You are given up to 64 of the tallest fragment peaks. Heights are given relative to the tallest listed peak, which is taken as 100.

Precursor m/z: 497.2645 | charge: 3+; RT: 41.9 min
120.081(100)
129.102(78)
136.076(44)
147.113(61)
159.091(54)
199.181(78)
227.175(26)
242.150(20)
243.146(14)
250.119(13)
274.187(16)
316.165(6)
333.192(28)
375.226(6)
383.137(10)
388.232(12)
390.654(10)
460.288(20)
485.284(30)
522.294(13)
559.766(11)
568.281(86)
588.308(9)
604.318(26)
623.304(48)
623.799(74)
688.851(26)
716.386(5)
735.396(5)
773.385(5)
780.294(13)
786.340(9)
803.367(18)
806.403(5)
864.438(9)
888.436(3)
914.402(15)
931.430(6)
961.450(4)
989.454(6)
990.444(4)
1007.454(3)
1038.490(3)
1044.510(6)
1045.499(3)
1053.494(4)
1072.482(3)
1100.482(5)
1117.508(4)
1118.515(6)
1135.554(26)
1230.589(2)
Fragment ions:
129.10 y1-H2O
136.08 imm. Y
147.11 y1
159.09 imm. W
199.18 a2
227.18 b2
242.15 internal LQ
316.17 y2-NH3
333.19 y2
559.77 y8-NH3(2+)
568.28 y8(2+)
623.30 y9-H2O(2+)
623.80 y9-NH3(2+)
688.85 y10(2+)
803.37 internal PERYEQ
1135.55 y8
Matches: {"ILQPERYEQWK": 0.99}
Monoisotopic mass: 1488.7725 Da; Backbone bonds with an ion: 5 of 10; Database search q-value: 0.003; Source protein: Lysine-specific demethylase 4B (Kdm4b, Q91VY5); Stretches of unproven order: P4-Q9

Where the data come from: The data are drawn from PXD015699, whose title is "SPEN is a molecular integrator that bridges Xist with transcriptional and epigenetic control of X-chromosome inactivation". Species of origin: Mus musculus. Recorded for this sample: material: nuclear extract; extract: GFP-trap immunoprecipitate. Cleavage enzyme: trypsin. Mass spectrometer: Q Exactive HF-X. Fragmentation method: HCD.